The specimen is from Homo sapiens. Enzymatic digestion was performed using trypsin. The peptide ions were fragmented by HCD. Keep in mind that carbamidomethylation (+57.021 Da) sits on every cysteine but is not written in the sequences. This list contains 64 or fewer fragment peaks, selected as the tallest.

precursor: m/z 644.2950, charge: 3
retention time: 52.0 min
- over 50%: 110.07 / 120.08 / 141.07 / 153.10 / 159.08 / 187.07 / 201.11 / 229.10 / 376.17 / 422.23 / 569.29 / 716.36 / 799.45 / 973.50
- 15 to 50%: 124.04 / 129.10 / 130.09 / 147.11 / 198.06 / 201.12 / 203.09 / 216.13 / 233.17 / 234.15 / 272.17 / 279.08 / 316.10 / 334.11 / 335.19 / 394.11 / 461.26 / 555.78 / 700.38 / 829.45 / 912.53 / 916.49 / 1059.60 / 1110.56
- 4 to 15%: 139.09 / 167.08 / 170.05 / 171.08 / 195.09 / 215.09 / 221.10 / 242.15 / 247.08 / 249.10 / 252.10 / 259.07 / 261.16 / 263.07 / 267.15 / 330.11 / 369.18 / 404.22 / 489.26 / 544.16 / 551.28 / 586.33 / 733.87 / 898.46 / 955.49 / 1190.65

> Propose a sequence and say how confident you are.
GEM(ox)MDLQHGSLFFSTSK
Confidence: confident

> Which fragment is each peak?
147.11 [y1], 234.15 [y2], 335.19 [y3], 422.23 [y4], 569.29 [y5], 716.36 [y6], 829.45 [y7], 916.49 [y8], 973.50 [y9], 1110.56 [y10], 555.78 [y10++], 733.87 [y13++], 187.07 [b2], 334.11 [b3], 129.10 [y1-H2O], 130.09 [y1-NH3], 216.13 [y2-H2O], 404.22 [y4-H2O], 551.28 [y5-H2O], 898.46 [y8-H2O], 955.49 [y9-H2O], 316.10 [b3-H2O], 159.08 [a2], 195.09 [int(HG)], 201.12 [int(SL)], 233.17 [int(LF-CO)], 242.15 [int(LQ)], 247.08 [int(MD)], 261.16 [int(LF)], 279.08 [int(M(ox)M)], 394.11 [int(M(ox)MD)], 110.07 [immonium H], 120.08 [immonium F]

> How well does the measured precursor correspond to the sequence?
A theoretical m/z of 644.2940 puts the error at +1.6 ppm.

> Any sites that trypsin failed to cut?
No site was missed.

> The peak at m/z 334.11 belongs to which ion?
m/z 334.11 is assigned as b3, that is, the first 3 residues (GEM), charge 1+.